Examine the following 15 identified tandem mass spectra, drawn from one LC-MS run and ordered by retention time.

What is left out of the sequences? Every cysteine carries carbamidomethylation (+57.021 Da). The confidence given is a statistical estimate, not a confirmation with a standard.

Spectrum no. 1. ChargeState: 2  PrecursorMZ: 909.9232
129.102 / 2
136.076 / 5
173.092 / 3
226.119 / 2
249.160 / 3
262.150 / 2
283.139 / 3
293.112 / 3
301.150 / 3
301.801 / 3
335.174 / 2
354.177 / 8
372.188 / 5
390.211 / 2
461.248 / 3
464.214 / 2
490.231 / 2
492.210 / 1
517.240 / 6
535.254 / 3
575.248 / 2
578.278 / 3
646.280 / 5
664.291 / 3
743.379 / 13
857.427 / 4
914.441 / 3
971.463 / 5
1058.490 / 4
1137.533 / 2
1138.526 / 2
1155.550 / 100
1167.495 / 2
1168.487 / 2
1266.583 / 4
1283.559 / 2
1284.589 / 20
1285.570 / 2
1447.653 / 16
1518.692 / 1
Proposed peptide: TAAGAYEPSGGNPNAAQSR
Chance of being right: 99%
Other candidates: nothing close
Bond coverage: 13 of 18 | Protein's organism: Sordaria macrospora
Annotated peaks:
129.102 / 2 = n/a
136.076 / 5 = imm. Y
173.092 / 3 = b2
226.119 / 2 = b3-H2O
249.160 / 3 = n/a
262.150 / 2 = y2
283.139 / 3 = b4-H2O
293.112 / 3 = int(YE)
301.150 / 3 = b4
301.801 / 3 = n/a
335.174 / 2 = n/a
354.177 / 8 = b5-H2O
372.188 / 5 = b5
390.211 / 2 = y3
461.248 / 3 = y4
464.214 / 2 = n/a
490.231 / 2 = n/a
492.210 / 1 = n/a
517.240 / 6 = b6-H2O
535.254 / 3 = b6
575.248 / 2 = n/a
578.278 / 3 = y12++
646.280 / 5 = b7-H2O
664.291 / 3 = b7
743.379 / 13 = y7
857.427 / 4 = y8
914.441 / 3 = y9
971.463 / 5 = y10
1058.490 / 4 = y11
1137.533 / 2 = y12-H2O
1138.526 / 2 = y12-NH3
1155.550 / 100 = y12
1167.495 / 2 = n/a
1168.487 / 2 = n/a
1266.583 / 4 = y13-H2O
1283.559 / 2 = n/a
1284.589 / 20 = y13
1285.570 / 2 = n/a
1447.653 / 16 = y14
1518.692 / 1 = y15

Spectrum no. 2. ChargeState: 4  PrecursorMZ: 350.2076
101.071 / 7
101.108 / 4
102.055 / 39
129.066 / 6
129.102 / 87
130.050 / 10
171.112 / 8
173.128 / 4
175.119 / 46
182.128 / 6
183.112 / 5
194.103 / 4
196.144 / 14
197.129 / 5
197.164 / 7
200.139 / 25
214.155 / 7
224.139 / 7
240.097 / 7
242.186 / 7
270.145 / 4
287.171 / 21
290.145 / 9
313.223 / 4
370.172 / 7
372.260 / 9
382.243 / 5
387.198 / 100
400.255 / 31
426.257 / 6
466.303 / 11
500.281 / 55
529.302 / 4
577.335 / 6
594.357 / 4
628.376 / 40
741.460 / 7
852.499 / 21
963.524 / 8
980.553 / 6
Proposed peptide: KASLEQIKLPDR
Chance of being right: 99%
Other candidates: nothing close
Bond coverage: 10 of 11 | Protein's organism: Sordaria macrospora
Annotated peaks:
101.071 / 7 = imm. Q
101.108 / 4 = a1
102.055 / 39 = imm. E
129.066 / 6 = n/a
129.102 / 87 = n/a
130.050 / 10 = n/a
171.112 / 8 = n/a
173.128 / 4 = n/a
175.119 / 46 = y1
182.128 / 6 = b2-H2O
183.112 / 5 = b2-NH3
194.103 / 4 = y3++
196.144 / 14 = n/a
197.129 / 5 = n/a
197.164 / 7 = n/a
200.139 / 25 = b2
214.155 / 7 = n/a
224.139 / 7 = n/a
240.097 / 7 = n/a
242.186 / 7 = int(IK)
270.145 / 4 = b3-NH3
287.171 / 21 = b3
290.145 / 9 = y2
313.223 / 4 = n/a
370.172 / 7 = y3-NH3
372.260 / 9 = a4
382.243 / 5 = b4-H2O
387.198 / 100 = y3
400.255 / 31 = b4
426.257 / 6 = y7-H2O++
466.303 / 11 = n/a
500.281 / 55 = y4
529.302 / 4 = b5
577.335 / 6 = n/a
594.357 / 4 = n/a
628.376 / 40 = y5
741.460 / 7 = y6
852.499 / 21 = y7-NH3
963.524 / 8 = n/a
980.553 / 6 = y8-H2O

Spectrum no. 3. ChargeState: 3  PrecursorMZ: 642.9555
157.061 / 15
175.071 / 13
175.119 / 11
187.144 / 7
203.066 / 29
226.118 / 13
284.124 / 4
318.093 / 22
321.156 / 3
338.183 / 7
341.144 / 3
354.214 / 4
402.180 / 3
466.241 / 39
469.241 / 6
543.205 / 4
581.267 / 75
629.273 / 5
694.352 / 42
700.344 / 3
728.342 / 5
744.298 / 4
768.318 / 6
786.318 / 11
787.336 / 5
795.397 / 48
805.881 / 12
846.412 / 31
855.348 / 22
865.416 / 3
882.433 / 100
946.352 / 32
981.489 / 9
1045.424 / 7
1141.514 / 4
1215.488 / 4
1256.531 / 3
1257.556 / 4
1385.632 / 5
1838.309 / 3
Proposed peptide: SDDPQKDCVSTIDQYR
Chance of being right: 99%
Other candidates: nothing close
Bond coverage: 12 of 15 | Protein's organism: Sordaria macrospora
Annotated peaks:
157.061 / 15 = n/a
175.071 / 13 = a2
175.119 / 11 = y1
187.144 / 7 = n/a
203.066 / 29 = b2
226.118 / 13 = int(PQ)
284.124 / 4 = n/a
318.093 / 22 = b3
321.156 / 3 = y2-NH3
338.183 / 7 = y2
341.144 / 3 = int(DPQ)
354.214 / 4 = int(PQK)
402.180 / 3 = n/a
466.241 / 39 = y3
469.241 / 6 = int(DPQK)
543.205 / 4 = b5
581.267 / 75 = y4
629.273 / 5 = int(PQKDC)
694.352 / 42 = y5
700.344 / 3 = n/a
728.342 / 5 = int(PQKDCV)
744.298 / 4 = n/a
768.318 / 6 = b7-H2O
786.318 / 11 = b7
787.336 / 5 = n/a
795.397 / 48 = y6
805.881 / 12 = n/a
846.412 / 31 = n/a
855.348 / 22 = n/a
865.416 / 3 = n/a
882.433 / 100 = y7
946.352 / 32 = b8
981.489 / 9 = y8
1045.424 / 7 = b9
1141.514 / 4 = n/a
1215.488 / 4 = b11-H2O
1256.531 / 3 = n/a
1257.556 / 4 = n/a
1385.632 / 5 = n/a
1838.309 / 3 = n/a

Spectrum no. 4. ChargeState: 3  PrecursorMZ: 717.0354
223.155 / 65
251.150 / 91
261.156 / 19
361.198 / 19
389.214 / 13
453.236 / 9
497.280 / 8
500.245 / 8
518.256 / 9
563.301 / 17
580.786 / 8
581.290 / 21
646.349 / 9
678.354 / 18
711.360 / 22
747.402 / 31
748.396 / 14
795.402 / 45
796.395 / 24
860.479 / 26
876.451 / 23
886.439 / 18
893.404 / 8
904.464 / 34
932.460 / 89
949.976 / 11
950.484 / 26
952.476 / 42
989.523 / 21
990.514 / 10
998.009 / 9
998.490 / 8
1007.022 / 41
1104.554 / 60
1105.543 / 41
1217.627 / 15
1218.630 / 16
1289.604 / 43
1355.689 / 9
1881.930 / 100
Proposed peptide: HLQTLSDHIDEITKEQGGK
Chance of being right: 99%
Other candidates: nothing close
Bond coverage: 11 of 18 | Protein's organism: Sordaria macrospora
Annotated peaks:
223.155 / 65 = a2
251.150 / 91 = b2
261.156 / 19 = y3
361.198 / 19 = b3-H2O
389.214 / 13 = y4
453.236 / 9 = n/a
497.280 / 8 = n/a
500.245 / 8 = y5-H2O
518.256 / 9 = y5
563.301 / 17 = n/a
580.786 / 8 = b10++
581.290 / 21 = n/a
646.349 / 9 = y6
678.354 / 18 = n/a
711.360 / 22 = precursor-NH3+++
747.402 / 31 = y7
748.396 / 14 = n/a
795.402 / 45 = b7
796.395 / 24 = n/a
860.479 / 26 = y8
876.451 / 23 = n/a
886.439 / 18 = n/a
893.404 / 8 = n/a
904.464 / 34 = a8
932.460 / 89 = b8
949.976 / 11 = y17++
950.484 / 26 = n/a
952.476 / 42 = n/a
989.523 / 21 = y9
990.514 / 10 = n/a
998.009 / 9 = y18-NH3++
998.490 / 8 = n/a
1007.022 / 41 = n/a
1104.554 / 60 = y10
1105.543 / 41 = n/a
1217.627 / 15 = y11
1218.630 / 16 = y11 isotope
1289.604 / 43 = b11
1355.689 / 9 = n/a
1881.930 / 100 = y17-NH3

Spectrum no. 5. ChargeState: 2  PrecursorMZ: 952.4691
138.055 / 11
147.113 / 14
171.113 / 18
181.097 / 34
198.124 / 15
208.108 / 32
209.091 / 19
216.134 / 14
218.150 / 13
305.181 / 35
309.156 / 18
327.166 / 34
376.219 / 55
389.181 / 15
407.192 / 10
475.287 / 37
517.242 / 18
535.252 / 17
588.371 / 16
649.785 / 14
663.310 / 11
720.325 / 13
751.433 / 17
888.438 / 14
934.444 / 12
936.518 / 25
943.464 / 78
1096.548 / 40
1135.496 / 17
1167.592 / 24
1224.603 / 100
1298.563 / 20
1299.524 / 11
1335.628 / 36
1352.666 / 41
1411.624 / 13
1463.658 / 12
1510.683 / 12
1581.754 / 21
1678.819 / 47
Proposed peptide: QPPTQQGACGQYIVASAK
Chance of being right: 99%
Other candidates: nothing close
Bond coverage: 15 of 17 | Protein's organism: Sordaria macrospora
Annotated peaks:
138.055 / 11 = n/a
147.113 / 14 = y1
171.113 / 18 = int(VA)
181.097 / 34 = n/a
198.124 / 15 = a2
208.108 / 32 = b2-H2O
209.091 / 19 = b2-NH3
216.134 / 14 = n/a
218.150 / 13 = y2
305.181 / 35 = y3
309.156 / 18 = int(PTQ-H2O)
327.166 / 34 = int(PTQ)
376.219 / 55 = y4
389.181 / 15 = n/a
407.192 / 10 = b4-NH3
475.287 / 37 = y5
517.242 / 18 = n/a
535.252 / 17 = b5-NH3
588.371 / 16 = y6
649.785 / 14 = n/a
663.310 / 11 = b6-NH3
720.325 / 13 = b7-NH3
751.433 / 17 = y7
888.438 / 14 = y17++
934.444 / 12 = n/a
936.518 / 25 = y9
943.464 / 78 = precursor-H2O++
1096.548 / 40 = y10
1135.496 / 17 = b11-H2O
1167.592 / 24 = y11
1224.603 / 100 = y12
1298.563 / 20 = b12-H2O
1299.524 / 11 = n/a
1335.628 / 36 = y13-NH3
1352.666 / 41 = y13
1411.624 / 13 = n/a
1463.658 / 12 = n/a
1510.683 / 12 = n/a
1581.754 / 21 = y15
1678.819 / 47 = y16

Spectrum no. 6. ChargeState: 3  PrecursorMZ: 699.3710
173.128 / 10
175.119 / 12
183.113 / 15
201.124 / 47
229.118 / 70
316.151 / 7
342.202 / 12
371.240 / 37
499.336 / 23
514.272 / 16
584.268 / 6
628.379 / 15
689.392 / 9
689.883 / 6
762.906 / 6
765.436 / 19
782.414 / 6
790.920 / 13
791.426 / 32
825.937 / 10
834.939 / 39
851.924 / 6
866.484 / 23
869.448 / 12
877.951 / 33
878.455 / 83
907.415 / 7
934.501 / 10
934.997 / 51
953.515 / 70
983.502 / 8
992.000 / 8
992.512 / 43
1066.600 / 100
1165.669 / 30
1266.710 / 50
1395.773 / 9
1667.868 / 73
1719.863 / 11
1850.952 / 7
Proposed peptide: IDLSSGEQTVLSTHEKPVR
Chance of being right: 99%
Other candidates: nothing close
Bond coverage: 15 of 18 | Protein's organism: Sordaria macrospora
Annotated peaks:
173.128 / 10 = n/a
175.119 / 12 = y1
183.113 / 15 = n/a
201.124 / 47 = a2
229.118 / 70 = b2
316.151 / 7 = int(DLS)
342.202 / 12 = b3
371.240 / 37 = y3
499.336 / 23 = y4
514.272 / 16 = n/a
584.268 / 6 = n/a
628.379 / 15 = y5
689.392 / 9 = n/a
689.883 / 6 = n/a
762.906 / 6 = n/a
765.436 / 19 = y6
782.414 / 6 = y14-NH3++
790.920 / 13 = y14++
791.426 / 32 = n/a
825.937 / 10 = n/a
834.939 / 39 = n/a
851.924 / 6 = n/a
866.484 / 23 = y7
869.448 / 12 = y16-NH3++
877.951 / 33 = y16++
878.455 / 83 = n/a
907.415 / 7 = n/a
934.501 / 10 = y17++
934.997 / 51 = n/a
953.515 / 70 = y8
983.502 / 8 = y18-NH3++
992.000 / 8 = y18++
992.512 / 43 = n/a
1066.600 / 100 = y9
1165.669 / 30 = y10
1266.710 / 50 = y11
1395.773 / 9 = n/a
1667.868 / 73 = y15
1719.863 / 11 = n/a
1850.952 / 7 = y17-NH3

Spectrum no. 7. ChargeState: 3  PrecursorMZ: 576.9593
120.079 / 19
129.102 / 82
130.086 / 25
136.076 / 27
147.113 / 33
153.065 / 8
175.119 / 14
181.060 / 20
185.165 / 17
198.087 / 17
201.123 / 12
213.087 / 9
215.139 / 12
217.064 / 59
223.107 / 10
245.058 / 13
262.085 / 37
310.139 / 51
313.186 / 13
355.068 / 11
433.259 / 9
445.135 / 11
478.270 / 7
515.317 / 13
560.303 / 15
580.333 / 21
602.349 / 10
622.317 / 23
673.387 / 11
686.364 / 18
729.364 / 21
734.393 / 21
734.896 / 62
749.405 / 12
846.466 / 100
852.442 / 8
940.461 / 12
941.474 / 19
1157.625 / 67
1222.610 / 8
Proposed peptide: M(+15.99)NPPDPSKPFGGELVK
Chance of being right: 90%
Other candidates: nothing close
Bond coverage: 5 of 15 | Protein's organism: Sordaria macrospora
Annotated peaks:
120.079 / 19 = imm. F
129.102 / 82 = y1-H2O
130.086 / 25 = y1-NH3
136.076 / 27 = n/a
147.113 / 33 = y1
153.065 / 8 = n/a
175.119 / 14 = n/a
181.060 / 20 = n/a
185.165 / 17 = n/a
198.087 / 17 = b2-CH4SO
201.123 / 12 = n/a
213.087 / 9 = n/a
215.139 / 12 = n/a
217.064 / 59 = n/a
223.107 / 10 = n/a
245.058 / 13 = b2-NH3
262.085 / 37 = b2
310.139 / 51 = int(PPD)
313.186 / 13 = int(PSK)
355.068 / 11 = n/a
433.259 / 9 = n/a
445.135 / 11 = n/a
478.270 / 7 = n/a
515.317 / 13 = n/a
560.303 / 15 = n/a
580.333 / 21 = n/a
602.349 / 10 = y6
622.317 / 23 = int(PPDPSK)
673.387 / 11 = n/a
686.364 / 18 = n/a
729.364 / 21 = n/a
734.393 / 21 = y14++
734.896 / 62 = n/a
749.405 / 12 = y7
846.466 / 100 = y8
852.442 / 8 = n/a
940.461 / 12 = n/a
941.474 / 19 = n/a
1157.625 / 67 = n/a
1222.610 / 8 = n/a

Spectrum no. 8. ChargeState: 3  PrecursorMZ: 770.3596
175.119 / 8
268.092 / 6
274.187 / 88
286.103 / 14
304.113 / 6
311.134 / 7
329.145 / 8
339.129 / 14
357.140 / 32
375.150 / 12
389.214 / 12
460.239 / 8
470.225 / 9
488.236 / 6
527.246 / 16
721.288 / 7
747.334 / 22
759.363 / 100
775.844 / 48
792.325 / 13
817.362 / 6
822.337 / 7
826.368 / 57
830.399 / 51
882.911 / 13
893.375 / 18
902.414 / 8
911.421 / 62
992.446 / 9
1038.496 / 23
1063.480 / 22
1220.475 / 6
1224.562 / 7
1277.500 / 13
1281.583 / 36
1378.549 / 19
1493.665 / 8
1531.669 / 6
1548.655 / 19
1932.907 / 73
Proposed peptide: ESSALGLTGPDGGEAHAPSADDVR
Chance of being right: 99%
Other candidates: nothing close
Bond coverage: 14 of 23 | Protein's organism: Sordaria macrospora
Annotated peaks:
175.119 / 8 = y1
268.092 / 6 = n/a
274.187 / 88 = y2
286.103 / 14 = b3-H2O
304.113 / 6 = b3
311.134 / 7 = n/a
329.145 / 8 = n/a
339.129 / 14 = n/a
357.140 / 32 = b4-H2O
375.150 / 12 = b4
389.214 / 12 = y3
460.239 / 8 = a5
470.225 / 9 = b5-H2O
488.236 / 6 = b5
527.246 / 16 = b6-H2O
721.288 / 7 = n/a
747.334 / 22 = y15++
759.363 / 100 = y7
775.844 / 48 = n/a
792.325 / 13 = n/a
817.362 / 6 = y17-H2O++
822.337 / 7 = n/a
826.368 / 57 = y17++
830.399 / 51 = y8
882.911 / 13 = y18++
893.375 / 18 = n/a
902.414 / 8 = y19-H2O++
911.421 / 62 = y19++
992.446 / 9 = n/a
1038.496 / 23 = y10
1063.480 / 22 = n/a
1220.475 / 6 = n/a
1224.562 / 7 = y12
1277.500 / 13 = n/a
1281.583 / 36 = y13
1378.549 / 19 = n/a
1493.665 / 8 = y15
1531.669 / 6 = n/a
1548.655 / 19 = n/a
1932.907 / 73 = n/a

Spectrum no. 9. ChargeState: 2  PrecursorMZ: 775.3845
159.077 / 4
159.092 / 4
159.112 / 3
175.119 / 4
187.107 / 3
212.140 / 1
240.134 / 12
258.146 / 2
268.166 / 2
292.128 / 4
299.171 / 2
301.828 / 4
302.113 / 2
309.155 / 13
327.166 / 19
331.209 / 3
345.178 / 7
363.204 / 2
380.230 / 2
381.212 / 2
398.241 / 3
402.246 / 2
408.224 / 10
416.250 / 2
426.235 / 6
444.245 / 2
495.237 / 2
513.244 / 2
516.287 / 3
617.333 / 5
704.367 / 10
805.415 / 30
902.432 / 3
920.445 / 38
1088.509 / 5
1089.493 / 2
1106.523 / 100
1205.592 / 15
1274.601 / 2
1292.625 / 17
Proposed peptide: GTVSVWDTSTNAGVR
Chance of being right: 99%
Other candidates: nothing close
Bond coverage: 12 of 14 | Protein's organism: Sordaria macrospora
Annotated peaks:
159.077 / 4 = b2
159.092 / 4 = imm. W
159.112 / 3 = int(VS-CO)
175.119 / 4 = y1
187.107 / 3 = int(VS)
212.140 / 1 = n/a
240.134 / 12 = b3-H2O
258.146 / 2 = b3
268.166 / 2 = n/a
292.128 / 4 = n/a
299.171 / 2 = n/a
301.828 / 4 = n/a
302.113 / 2 = int(WD)
309.155 / 13 = n/a
327.166 / 19 = b4-H2O
331.209 / 3 = y3
345.178 / 7 = b4
363.204 / 2 = n/a
380.230 / 2 = n/a
381.212 / 2 = n/a
398.241 / 3 = n/a
402.246 / 2 = y4
408.224 / 10 = n/a
416.250 / 2 = a5
426.235 / 6 = b5-H2O
444.245 / 2 = b5
495.237 / 2 = n/a
513.244 / 2 = n/a
516.287 / 3 = y5
617.333 / 5 = y6
704.367 / 10 = y7
805.415 / 30 = y8
902.432 / 3 = y9-H2O
920.445 / 38 = y9
1088.509 / 5 = y10-H2O
1089.493 / 2 = y10-NH3
1106.523 / 100 = y10
1205.592 / 15 = y11
1274.601 / 2 = n/a
1292.625 / 17 = y12

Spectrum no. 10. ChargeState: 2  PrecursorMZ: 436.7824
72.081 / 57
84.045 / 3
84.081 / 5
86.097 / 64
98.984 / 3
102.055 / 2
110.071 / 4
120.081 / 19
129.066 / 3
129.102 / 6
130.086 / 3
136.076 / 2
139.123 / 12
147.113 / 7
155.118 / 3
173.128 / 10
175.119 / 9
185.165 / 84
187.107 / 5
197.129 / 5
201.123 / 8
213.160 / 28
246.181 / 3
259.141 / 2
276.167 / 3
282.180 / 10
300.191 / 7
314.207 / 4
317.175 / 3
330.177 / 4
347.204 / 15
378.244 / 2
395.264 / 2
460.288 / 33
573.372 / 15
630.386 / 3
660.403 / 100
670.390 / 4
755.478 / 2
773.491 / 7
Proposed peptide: VLSILATR
Chance of being right: 99%
Other candidates: nothing close
Bond coverage: 7 of 7 | Protein's organism: Sordaria macrospora
Annotated peaks:
72.081 / 57 = imm. V
84.045 / 3 = n/a
84.081 / 5 = n/a
86.097 / 64 = imm. L/I
98.984 / 3 = n/a
102.055 / 2 = n/a
110.071 / 4 = n/a
120.081 / 19 = n/a
129.066 / 3 = n/a
129.102 / 6 = n/a
130.086 / 3 = n/a
136.076 / 2 = n/a
139.123 / 12 = n/a
147.113 / 7 = n/a
155.118 / 3 = n/a
173.128 / 10 = int(LS-CO)
175.119 / 9 = y1
185.165 / 84 = a2
187.107 / 5 = n/a
197.129 / 5 = n/a
201.123 / 8 = int(LS)
213.160 / 28 = b2
246.181 / 3 = n/a
259.141 / 2 = y2-NH3
276.167 / 3 = y2
282.180 / 10 = b3-H2O
300.191 / 7 = b3
314.207 / 4 = int(LSI)
317.175 / 3 = n/a
330.177 / 4 = y3-NH3
347.204 / 15 = y3
378.244 / 2 = y7-H2O++
395.264 / 2 = b4-H2O
460.288 / 33 = y4
573.372 / 15 = y5
630.386 / 3 = n/a
660.403 / 100 = y6
670.390 / 4 = n/a
755.478 / 2 = y7-H2O
773.491 / 7 = y7

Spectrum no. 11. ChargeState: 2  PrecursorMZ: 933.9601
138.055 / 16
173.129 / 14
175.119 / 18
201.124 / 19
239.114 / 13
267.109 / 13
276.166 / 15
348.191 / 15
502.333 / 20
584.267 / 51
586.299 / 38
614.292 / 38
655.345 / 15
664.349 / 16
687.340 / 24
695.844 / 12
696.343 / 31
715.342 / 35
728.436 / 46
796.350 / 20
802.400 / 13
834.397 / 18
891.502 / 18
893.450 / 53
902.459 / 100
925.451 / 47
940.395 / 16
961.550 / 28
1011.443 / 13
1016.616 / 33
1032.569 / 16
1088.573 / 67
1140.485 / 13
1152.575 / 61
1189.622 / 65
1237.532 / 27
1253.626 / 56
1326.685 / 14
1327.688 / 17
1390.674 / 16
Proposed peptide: SLFEHTGGM(+15.99)YPELITR
Chance of being right: 99%
Other candidates: nothing close
Bond coverage: 10 of 15 | Protein's organism: Sordaria macrospora
Annotated peaks:
138.055 / 16 = n/a
173.129 / 14 = a2
175.119 / 18 = y1
201.124 / 19 = b2
239.114 / 13 = n/a
267.109 / 13 = n/a
276.166 / 15 = y2
348.191 / 15 = b3
502.333 / 20 = y4
584.267 / 51 = n/a
586.299 / 38 = a5
614.292 / 38 = b5
655.345 / 15 = n/a
664.349 / 16 = n/a
687.340 / 24 = y12-NH3++
695.844 / 12 = y12++
696.343 / 31 = n/a
715.342 / 35 = b6
728.436 / 46 = y6
796.350 / 20 = n/a
802.400 / 13 = n/a
834.397 / 18 = n/a
891.502 / 18 = y7
893.450 / 53 = n/a
902.459 / 100 = n/a
925.451 / 47 = precursor-NH3++
940.395 / 16 = n/a
961.550 / 28 = n/a
1011.443 / 13 = n/a
1016.616 / 33 = n/a
1032.569 / 16 = n/a
1088.573 / 67 = y10-CH4SO
1140.485 / 13 = n/a
1152.575 / 61 = y10
1189.622 / 65 = y11-CH4SO
1237.532 / 27 = n/a
1253.626 / 56 = y11
1326.685 / 14 = y12-CH4SO
1327.688 / 17 = y12-CH4SO isotope
1390.674 / 16 = y12

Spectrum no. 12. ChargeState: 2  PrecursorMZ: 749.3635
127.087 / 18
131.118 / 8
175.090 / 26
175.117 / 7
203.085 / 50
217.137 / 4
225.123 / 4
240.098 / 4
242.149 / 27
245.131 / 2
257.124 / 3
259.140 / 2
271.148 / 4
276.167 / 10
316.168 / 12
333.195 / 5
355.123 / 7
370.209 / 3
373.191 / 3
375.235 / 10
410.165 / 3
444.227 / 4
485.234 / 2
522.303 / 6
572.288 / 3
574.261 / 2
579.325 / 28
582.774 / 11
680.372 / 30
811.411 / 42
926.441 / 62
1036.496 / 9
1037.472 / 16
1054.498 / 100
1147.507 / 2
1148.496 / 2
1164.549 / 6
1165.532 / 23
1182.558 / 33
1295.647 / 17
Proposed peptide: AMLQQDMTGFVTR
Chance of being right: 99%
Other candidates: nothing close
Bond coverage: 11 of 12 | Protein's organism: Sordaria macrospora
Annotated peaks:
127.087 / 18 = n/a
131.118 / 8 = n/a
175.090 / 26 = a2
175.117 / 7 = y1
203.085 / 50 = b2
217.137 / 4 = int(ML-CO)
225.123 / 4 = n/a
240.098 / 4 = n/a
242.149 / 27 = int(LQ)
245.131 / 2 = int(ML)
257.124 / 3 = int(QQ)
259.140 / 2 = y2-NH3
271.148 / 4 = n/a
276.167 / 10 = y2
316.168 / 12 = b3
333.195 / 5 = n/a
355.123 / 7 = n/a
370.209 / 3 = int(LQQ)
373.191 / 3 = int(MLQ)
375.235 / 10 = y3
410.165 / 3 = n/a
444.227 / 4 = b4
485.234 / 2 = int(LQQD)
522.303 / 6 = y4
572.288 / 3 = b5
574.261 / 2 = n/a
579.325 / 28 = y5
582.774 / 11 = y10-H2O++
680.372 / 30 = y6
811.411 / 42 = y7
926.441 / 62 = y8
1036.496 / 9 = y9-H2O
1037.472 / 16 = y9-NH3
1054.498 / 100 = y9
1147.507 / 2 = n/a
1148.496 / 2 = n/a
1164.549 / 6 = y10-H2O
1165.532 / 23 = y10-NH3
1182.558 / 33 = y10
1295.647 / 17 = y11

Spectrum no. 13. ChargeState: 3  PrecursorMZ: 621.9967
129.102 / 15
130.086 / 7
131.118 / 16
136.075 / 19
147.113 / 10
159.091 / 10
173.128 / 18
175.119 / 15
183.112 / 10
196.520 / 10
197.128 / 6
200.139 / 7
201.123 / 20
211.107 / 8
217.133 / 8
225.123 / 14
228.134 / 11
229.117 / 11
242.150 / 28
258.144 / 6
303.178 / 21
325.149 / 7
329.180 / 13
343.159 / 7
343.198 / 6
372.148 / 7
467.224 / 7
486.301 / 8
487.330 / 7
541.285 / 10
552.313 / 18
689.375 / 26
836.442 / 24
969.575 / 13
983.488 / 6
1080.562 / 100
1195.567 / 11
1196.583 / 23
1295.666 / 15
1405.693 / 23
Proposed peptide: IQTVQVDPFFHTYIR
Chance of being right: 99%
Other candidates: nothing close
Bond coverage: 7 of 14 | Protein's organism: Sordaria macrospora
Annotated peaks:
129.102 / 15 = n/a
130.086 / 7 = n/a
131.118 / 16 = n/a
136.075 / 19 = imm. Y
147.113 / 10 = n/a
159.091 / 10 = n/a
173.128 / 18 = int(TV-CO)
175.119 / 15 = y1
183.112 / 10 = int(TV-H2O)
196.520 / 10 = n/a
197.128 / 6 = n/a
200.139 / 7 = int(VQ-CO)
201.123 / 20 = int(TV)
211.107 / 8 = n/a
217.133 / 8 = n/a
225.123 / 14 = b2-NH3
228.134 / 11 = int(VQ)
229.117 / 11 = n/a
242.150 / 28 = b2
258.144 / 6 = n/a
303.178 / 21 = n/a
325.149 / 7 = n/a
329.180 / 13 = int(QTV)
343.159 / 7 = int(QVD)
343.198 / 6 = b3
372.148 / 7 = n/a
467.224 / 7 = n/a
486.301 / 8 = n/a
487.330 / 7 = n/a
541.285 / 10 = n/a
552.313 / 18 = y4
689.375 / 26 = y5
836.442 / 24 = y6
969.575 / 13 = n/a
983.488 / 6 = n/a
1080.562 / 100 = y8
1195.567 / 11 = n/a
1196.583 / 23 = n/a
1295.666 / 15 = n/a
1405.693 / 23 = y11-NH3

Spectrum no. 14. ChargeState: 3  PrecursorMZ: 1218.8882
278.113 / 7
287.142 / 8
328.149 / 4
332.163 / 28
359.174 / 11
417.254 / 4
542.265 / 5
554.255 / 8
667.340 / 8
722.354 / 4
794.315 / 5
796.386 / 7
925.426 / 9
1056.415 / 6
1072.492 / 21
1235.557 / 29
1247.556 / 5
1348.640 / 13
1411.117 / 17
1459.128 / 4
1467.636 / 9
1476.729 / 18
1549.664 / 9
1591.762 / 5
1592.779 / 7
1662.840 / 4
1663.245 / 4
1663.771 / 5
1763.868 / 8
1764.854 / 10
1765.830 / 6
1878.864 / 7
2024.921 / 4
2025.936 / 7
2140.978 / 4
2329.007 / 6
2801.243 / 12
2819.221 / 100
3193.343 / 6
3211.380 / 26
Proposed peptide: TVMINYNPETYSTDFDTADKLYFEELSYER
Chance of being right: 99%
Other candidates: nothing close
Bond coverage: 14 of 29 | Protein's organism: Sordaria macrospora
Annotated peaks:
278.113 / 7 = int(NY)
287.142 / 8 = n/a
328.149 / 4 = int(PET)
332.163 / 28 = b3
359.174 / 11 = int(MIN)
417.254 / 4 = n/a
542.265 / 5 = b5-NH3
554.255 / 8 = y4
667.340 / 8 = y5
722.354 / 4 = b6
794.315 / 5 = n/a
796.386 / 7 = y6
925.426 / 9 = y7
1056.415 / 6 = n/a
1072.492 / 21 = y8
1235.557 / 29 = y9
1247.556 / 5 = n/a
1348.640 / 13 = y10
1411.117 / 17 = n/a
1459.128 / 4 = n/a
1467.636 / 9 = n/a
1476.729 / 18 = y11
1549.664 / 9 = n/a
1591.762 / 5 = y12
1592.779 / 7 = y12 isotope
1662.840 / 4 = n/a
1663.245 / 4 = n/a
1663.771 / 5 = n/a
1763.868 / 8 = n/a
1764.854 / 10 = n/a
1765.830 / 6 = n/a
1878.864 / 7 = y15
2024.921 / 4 = n/a
2025.936 / 7 = y16
2140.978 / 4 = y17
2329.007 / 6 = n/a
2801.243 / 12 = y23-H2O
2819.221 / 100 = n/a
3193.343 / 6 = n/a
3211.380 / 26 = n/a

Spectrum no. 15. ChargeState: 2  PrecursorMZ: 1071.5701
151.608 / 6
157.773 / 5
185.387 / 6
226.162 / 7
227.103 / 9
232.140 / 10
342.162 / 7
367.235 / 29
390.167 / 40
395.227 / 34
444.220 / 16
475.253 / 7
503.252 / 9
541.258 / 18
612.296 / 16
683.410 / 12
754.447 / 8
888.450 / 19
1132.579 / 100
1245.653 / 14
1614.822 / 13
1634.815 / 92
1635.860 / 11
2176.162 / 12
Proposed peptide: (-17.03)-QLGLLPEYLPFPYALPDGR
Chance of being right: 90%
Other candidates: nothing close
Bond coverage: 7 of 18 | Protein's organism: Sordaria macrospora
Annotated peaks:
151.608 / 6 = n/a
157.773 / 5 = n/a
185.387 / 6 = n/a
226.162 / 7 = n/a
227.103 / 9 = int(PE)
232.140 / 10 = y2
342.162 / 7 = n/a
367.235 / 29 = a4
390.167 / 40 = int(PEY)
395.227 / 34 = b4
444.220 / 16 = y4
475.253 / 7 = n/a
503.252 / 9 = n/a
541.258 / 18 = n/a
612.296 / 16 = n/a
683.410 / 12 = n/a
754.447 / 8 = n/a
888.450 / 19 = y8
1132.579 / 100 = y10
1245.653 / 14 = y11
1614.822 / 13 = n/a
1634.815 / 92 = y14
1635.860 / 11 = n/a
2176.162 / 12 = n/a

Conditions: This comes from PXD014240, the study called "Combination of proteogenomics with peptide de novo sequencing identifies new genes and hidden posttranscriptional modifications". Source organism: Sordaria macrospora. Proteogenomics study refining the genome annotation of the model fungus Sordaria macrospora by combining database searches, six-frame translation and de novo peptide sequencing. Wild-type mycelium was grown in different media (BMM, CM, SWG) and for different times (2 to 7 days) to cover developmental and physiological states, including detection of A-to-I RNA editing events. Conditions of this sample: strain: R19027 (wild type); genotype: wild type; genome: PRJNA391581; material: mycelium; time: 7 days; medium: BMM liquid medium; method: trypsin digestion, pH 8. Proteolytic enzyme: trypsin.